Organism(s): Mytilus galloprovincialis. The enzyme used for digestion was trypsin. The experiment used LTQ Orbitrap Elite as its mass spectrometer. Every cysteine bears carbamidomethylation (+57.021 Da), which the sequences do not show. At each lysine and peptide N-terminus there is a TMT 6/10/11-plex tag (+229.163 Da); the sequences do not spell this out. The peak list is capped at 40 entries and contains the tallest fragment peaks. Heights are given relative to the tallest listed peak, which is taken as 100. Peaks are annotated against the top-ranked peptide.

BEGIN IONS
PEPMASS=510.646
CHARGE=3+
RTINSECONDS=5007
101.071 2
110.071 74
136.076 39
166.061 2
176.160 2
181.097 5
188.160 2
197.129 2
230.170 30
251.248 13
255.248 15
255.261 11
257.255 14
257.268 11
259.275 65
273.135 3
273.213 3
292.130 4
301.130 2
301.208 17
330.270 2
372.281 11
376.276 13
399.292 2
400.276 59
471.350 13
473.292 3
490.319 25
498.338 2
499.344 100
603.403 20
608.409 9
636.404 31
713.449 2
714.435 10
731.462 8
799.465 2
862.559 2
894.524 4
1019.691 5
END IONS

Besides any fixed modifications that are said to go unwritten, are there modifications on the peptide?
Modifications to report: none.

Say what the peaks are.
376.276 = y1, 490.319 = y2, 603.403 = y3, 731.462 = y4, 894.524 = y5, 301.208 = b1, 400.276 = b2, 499.344 = b3, 636.404 = b4, 799.465 = b5, 473.292 = y2-NH3, 713.449 = y4-H2O, 714.435 = y4-NH3, 273.213 = a1, 372.281 = a2, 471.350 = a3, 608.409 = a4, 273.135 = int. HY-CO, 292.130 = int. YQ, 301.130 = int. HY, 101.071 = imm(Q), 110.071 = imm(H), 136.076 = imm(Y), 230.170 = whole tag

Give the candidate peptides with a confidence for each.
AVVHYQLNK (99%)

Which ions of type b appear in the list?
b1, b2, b3, b4 and b5.

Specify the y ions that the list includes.
y1, y2, y3, y4 and y5.

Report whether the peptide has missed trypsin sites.
No site was missed.

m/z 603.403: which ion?
m/z 603.403 corresponds to y3, i.e. the last 3 residues (LNK), charge 1+.